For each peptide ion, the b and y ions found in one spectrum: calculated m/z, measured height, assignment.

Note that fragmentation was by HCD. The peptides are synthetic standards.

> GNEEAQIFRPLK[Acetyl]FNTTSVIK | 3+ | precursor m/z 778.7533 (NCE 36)
147.113; 81.0 = y1
172.072; 100.0 = b2
260.197; 76.0 = y2
301.114; 43.0 = b3
359.265; 7.0 = y3
430.157; 7.0 = b4
446.297; 21.0 = y4
501.194; 6.0 = b5
547.345; 7.0 = y5
648.393; 15.0 = y6
723.427; 17.0 = y12^2
762.436; 17.0 = y7
796.962; 55.0 = y13^2
853.504; 31.0 = y14^2
909.504; 29.0 = y8
917.533; 41.0 = y15^2
953.051; 36.0 = y16^2
1017.573; 16.0 = y17^2
1082.094; 6.0 = y18^2
1289.746; 15.0 = y11

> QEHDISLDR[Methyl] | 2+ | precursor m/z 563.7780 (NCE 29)
189.135; 25.0 = y1
258.108; 4.0 = b2
304.162; 4.0 = y2
395.167; 7.0 = b3
417.246; 7.0 = y3
435.227; 100.0 = y7^2
499.749; 9.0 = y8^2
504.278; 50.0 = y4
510.194; 4.0 = b4
617.362; 47.0 = y5
623.278; 2.0 = b5
732.389; 65.0 = y6
869.448; 46.0 = y7
938.421; 1.0 = b8
998.490; 1.0 = y8

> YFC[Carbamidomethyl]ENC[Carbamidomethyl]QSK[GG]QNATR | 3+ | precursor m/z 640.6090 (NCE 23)
175.119; 2.0 = y1
276.167; 3.0 = y2
311.139; 17.0 = b2
347.204; 3.0 = y3
416.225; 3.0 = y6^2
459.741; 6.0 = y7^2
461.247; 6.0 = y4
471.170; 6.0 = b3
523.771; 2.0 = y8^2
589.305; 11.0 = y5
600.212; 2.0 = b4
603.786; 5.0 = y9^2
660.807; 11.0 = y10^2
666.261; 1.0 = b9^2
714.255; 2.0 = b5
725.329; 16.0 = y11^2
730.290; 1.0 = b10^2
787.312; 1.0 = b11^2
805.344; 100.0 = y12^2
831.443; 3.0 = y6
878.878; 19.0 = y13^2
918.475; 5.0 = y7
1002.344; 1.0 = b7
1046.534; 1.0 = y8

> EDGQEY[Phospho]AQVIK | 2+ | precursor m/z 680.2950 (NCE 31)
147.113; 96.0 = y1
245.077; 5.0 = b2
260.197; 76.0 = y2
359.265; 40.0 = y3
430.157; 4.0 = b4
487.324; 21.0 = y4
529.750; 6.0 = y8^2
558.260; 8.0 = y9^2
558.361; 60.0 = y5
801.391; 91.0 = y6
930.433; 100.0 = y7
1058.492; 5.0 = y8
1115.513; 34.0 = y9

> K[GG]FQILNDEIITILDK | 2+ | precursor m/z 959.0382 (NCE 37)
147.113; 33.0 = y1
262.140; 73.0 = y2
375.224; 81.0 = y3
390.214; 44.0 = b2
487.259; 4.0 = b7^2
488.308; 38.0 = y4
518.272; 100.0 = b3
551.780; 4.0 = b8^2
589.356; 84.0 = y5
631.356; 38.0 = b4
702.440; 45.0 = y6
715.388; 4.0 = b11^2
744.440; 19.0 = b5
815.524; 11.0 = y7
858.483; 4.0 = b6
944.566; 9.0 = y8
973.510; 8.0 = b7
1059.593; 11.0 = y9
1102.553; 29.0 = b8
1173.636; 26.0 = y10
1215.637; 15.0 = b9
1286.720; 33.0 = y11
1399.804; 11.0 = y12
1527.863; 8.0 = y13

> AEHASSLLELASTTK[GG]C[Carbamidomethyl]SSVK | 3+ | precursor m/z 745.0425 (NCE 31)
147.113; 23.0 = y1
201.087; 3.0 = b2
246.181; 6.0 = y2
333.213; 3.0 = y3
338.146; 20.0 = b3
405.211; 10.0 = b8^2
409.183; 9.0 = b4
420.245; 11.0 = y4
462.234; 13.0 = y7^2
469.733; 30.0 = b9^2
496.215; 4.0 = b5
512.758; 14.0 = y8^2
526.275; 23.0 = b10^2
556.274; 16.0 = y9^2
561.793; 8.0 = b11^2
580.276; 23.0 = y5
583.247; 4.0 = b6
591.793; 12.0 = y10^2
648.335; 8.0 = y11^2
696.331; 30.0 = b7
809.415; 43.0 = b8
822.414; 28.0 = y6
923.461; 43.0 = y7
938.458; 100.0 = b9
948.491; 9.0 = y17^2
1024.509; 39.0 = y8
1051.542; 19.0 = b10
1111.541; 67.0 = y9
1122.579; 11.0 = b11
1182.578; 43.0 = y10
1295.662; 6.0 = y11
1424.705; 5.0 = y12

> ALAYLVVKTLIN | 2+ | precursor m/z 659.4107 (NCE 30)
133.061; 52.0 = y1
185.128; 91.0 = b2
246.145; 25.0 = y2
256.166; 100.0 = b3
419.229; 48.0 = b4
532.313; 22.0 = b5
588.372; 41.0 = y5
631.381; 22.0 = b6
687.440; 65.0 = y6
786.508; 71.0 = y7
899.592; 46.0 = y8
959.592; 19.0 = b9
1062.656; 17.0 = y9
1072.677; 9.0 = b10
1133.693; 8.0 = y10
1185.760; 6.0 = b11

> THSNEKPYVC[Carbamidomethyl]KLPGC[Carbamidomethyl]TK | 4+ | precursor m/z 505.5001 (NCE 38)
147.113; 9.0 = y1
239.114; 50.0 = b2
248.160; 7.0 = y2
281.636; 23.0 = y5^2
326.146; 8.0 = b3
397.693; 1.0 = b7^2
402.226; 3.0 = y7^2
408.191; 12.0 = y3
440.189; 6.0 = b4
465.213; 27.0 = y4
479.225; 2.0 = b8^2
528.759; 2.0 = b9^2
562.265; 100.0 = y5
569.231; 10.0 = b5
613.307; 3.0 = y10^2
661.833; 3.0 = y11^2
675.349; 10.0 = y6
697.326; 4.0 = b6
790.402; 2.0 = y13^2
803.444; 3.0 = y7
957.442; 2.0 = b8
963.475; 5.0 = y8
1056.511; 1.0 = b9
1062.543; 3.0 = y9

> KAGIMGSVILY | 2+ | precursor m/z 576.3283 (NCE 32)
182.081; 50.0 = y1
295.165; 38.0 = y2
370.245; 3.0 = b4
501.285; 4.0 = b5
558.307; 4.0 = b6
645.339; 9.0 = b7
744.407; 75.0 = b8
857.491; 100.0 = b9
970.575; 22.0 = b10

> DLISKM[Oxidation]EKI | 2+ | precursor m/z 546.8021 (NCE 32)
132.102; 20.4 = y1
229.118; 100.0 = b2
260.197; 16.7 = y2
342.202; 16.7 = b3
376.205; 13.0 = y6^2
389.239; 3.7 = y3
429.234; 5.6 = b4
432.747; 57.4 = y7^2
481.255; 5.6 = b8^2
489.289; 14.8 = y8^2
536.275; 13.0 = y4
557.329; 5.6 = b5
664.370; 14.8 = y5
704.365; 9.3 = b6
751.402; 88.9 = y6
833.407; 9.3 = b7
864.486; 40.7 = y7
961.502; 3.7 = b8

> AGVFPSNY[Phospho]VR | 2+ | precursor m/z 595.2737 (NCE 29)
175.119; 2.0 = y1
228.134; 32.0 = b3
375.203; 3.0 = b4
408.176; 42.0 = y6^2
481.710; 32.0 = y7^2
517.217; 1.0 = y3
631.260; 3.0 = y4
718.292; 13.0 = y5
815.345; 100.0 = y6
962.413; 14.0 = y7

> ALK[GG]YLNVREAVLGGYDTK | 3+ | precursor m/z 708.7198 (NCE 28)
147.113; 5.0 = y1
185.128; 9.0 = b2
248.160; 23.0 = y2
363.187; 3.0 = y3
427.266; 27.0 = b3
526.251; 1.0 = y4
536.817; 2.0 = b8^2
583.272; 3.0 = y5
590.330; 4.0 = b4
604.817; 7.0 = y11^2
636.857; 4.0 = b10^2
640.294; 14.0 = y6
654.351; 6.0 = y12^2
686.391; 6.0 = b11^2
711.373; 20.0 = y13^2
742.933; 5.0 = b12^2
753.378; 12.0 = y7
767.915; 33.0 = y14^2
849.446; 100.0 = y15^2
852.446; 6.0 = y8
923.483; 2.0 = y9
938.999; 4.0 = b16^2
970.515; 68.0 = y16^2
989.523; 1.0 = b17^2

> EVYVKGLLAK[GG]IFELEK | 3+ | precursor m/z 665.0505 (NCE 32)
147.113; 16.0 = y1
229.118; 27.0 = b2
276.155; 18.0 = y2
389.239; 28.0 = y3
392.182; 11.0 = b3
491.250; 4.0 = b4
510.790; 21.0 = y7^2
518.282; 21.0 = y4
546.308; 17.0 = y8^2
602.850; 4.0 = y9^2
608.358; 2.0 = b10^2
665.350; 100.0 = y5
676.366; 3.0 = b6
687.903; 4.0 = y11^2
751.951; 45.0 = y12^2
778.435; 82.0 = y6
789.451; 10.0 = b7
801.485; 22.0 = y13^2
883.017; 48.0 = y14^2
902.535; 6.0 = b8
973.572; 14.0 = b9
1020.572; 23.0 = y7
1091.609; 23.0 = y8
1204.694; 9.0 = y9
1374.799; 11.0 = y11

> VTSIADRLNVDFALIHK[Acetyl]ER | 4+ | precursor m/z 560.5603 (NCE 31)
175.119; 7.0 = y1
201.123; 35.0 = b2
304.162; 4.0 = y2
306.167; 28.0 = y4^2
362.709; 19.0 = y5^2
419.251; 15.0 = y6^2
454.769; 10.0 = y7^2
474.267; 25.0 = y3
528.303; 23.0 = y8^2
551.646; 8.0 = y13^3
585.817; 6.0 = y9^2
589.988; 7.0 = y14^3
611.326; 83.0 = y4
613.667; 47.0 = y15^3
651.362; 25.0 = y16^3
666.351; 2.0 = b12^2
680.373; 100.0 = y17^3
714.055; 40.0 = y18^3
724.410; 54.0 = y5
826.965; 2.0 = y13^2
837.494; 26.0 = y6
884.479; 2.0 = y14^2
908.531; 15.0 = y7
919.997; 19.0 = y15^2
1055.600; 7.0 = y8
1170.627; 3.0 = y9